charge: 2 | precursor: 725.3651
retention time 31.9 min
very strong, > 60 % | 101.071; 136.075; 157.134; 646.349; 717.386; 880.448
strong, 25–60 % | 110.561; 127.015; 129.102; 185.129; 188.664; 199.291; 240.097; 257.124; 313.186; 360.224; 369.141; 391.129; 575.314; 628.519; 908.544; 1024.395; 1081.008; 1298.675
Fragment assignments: immonium Q (101.071); y8 (717.386); y9 (880.448); immonium Y (136.075); a2 (157.134); y7 (646.349); b3 (313.186); y6 (575.314); y1-H2O (129.102); y4 (360.224); b2 (185.129); QQ internal (257.124)
Match: ALQQEYAASQAAAK
ID confidence: high
Calculated mass: 1448.7260 Da
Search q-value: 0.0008
Order taken from the database: A1-L2, Q4-E5, S9-Q10, A11-K14

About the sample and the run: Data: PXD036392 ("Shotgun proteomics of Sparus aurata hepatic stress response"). The sample material stems from Sparus aurata. Recorded for this sample: material: liver; trial: overcrowding; time: 54 days. The proteins were cleaved with trypsin. Data were collected on Q Exactive.